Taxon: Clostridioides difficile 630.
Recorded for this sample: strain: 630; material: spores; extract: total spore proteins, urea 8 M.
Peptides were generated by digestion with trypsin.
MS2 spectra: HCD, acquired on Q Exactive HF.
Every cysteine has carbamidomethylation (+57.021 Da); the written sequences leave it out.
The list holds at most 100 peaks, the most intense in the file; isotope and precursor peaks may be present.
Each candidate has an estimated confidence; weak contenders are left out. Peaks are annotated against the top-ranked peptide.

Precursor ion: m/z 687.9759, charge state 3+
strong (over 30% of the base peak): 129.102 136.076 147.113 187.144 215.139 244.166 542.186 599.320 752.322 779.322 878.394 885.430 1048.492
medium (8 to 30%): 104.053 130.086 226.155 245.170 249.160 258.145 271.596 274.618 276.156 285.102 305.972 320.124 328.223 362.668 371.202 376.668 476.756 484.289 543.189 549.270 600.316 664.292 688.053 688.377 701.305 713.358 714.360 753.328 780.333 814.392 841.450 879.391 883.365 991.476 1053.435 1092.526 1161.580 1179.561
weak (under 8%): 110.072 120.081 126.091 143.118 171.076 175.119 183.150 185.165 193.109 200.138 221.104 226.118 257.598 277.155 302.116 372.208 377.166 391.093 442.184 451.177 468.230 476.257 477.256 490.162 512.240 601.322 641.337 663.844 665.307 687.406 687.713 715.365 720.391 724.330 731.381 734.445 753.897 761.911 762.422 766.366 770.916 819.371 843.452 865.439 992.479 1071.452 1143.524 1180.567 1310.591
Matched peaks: y7 878.39, b4 542.19, b6 752.32, int. TI-CO 187.14, int. TI 215.14, y1-H2O 129.10, y6 779.32, y1 147.11, b5²⁺ 320.12, y8 991.48, y7 M+1 879.39, immonium M 104.05, y5 664.29, b2 285.10, b9-H2O 1053.44, b6²⁺ 376.67, y10 1179.56, b6 M+1 753.33, b7 883.37, y1-NH3 130.09, y4 549.27, b4²⁺ 271.60, y9 1092.53, y2-H2O 258.15, y2 276.16, b4 M+1 543.19, y8 M+1 992.48, b6²⁺ M+1 377.17, y10 M+1 1180.57, immonium H 110.07, int. DDC 391.09, int. VDDC 490.16, int. PCPL 468.23, a6 724.33, b7²⁺ 442.18, b9 1071.45, y11 1310.59, b2-CH4SO 221.10
Proposed peptide: HM[Oxidation]PCPLMSTIVDDCIEK, 99%
Elemental formula: C85H140N22O29S4; Theoretical neutral mass: 2060.9039 Da; Mass error: +0.9 ppm; Bonds covered: 13 of 16; Precursor neutral mass: 2060.906 Da; Order taken from the database: H1-M2, P3-C4, C14-I15
Probable co-eluting peptide: RVDLDNKQENILTYIPK, charge 3, m/z 687.04; its peaks: y2 244.17, b3 371.20, b4 484.29, b5 599.32, b6 713.36, y6 734.45, b7 841.45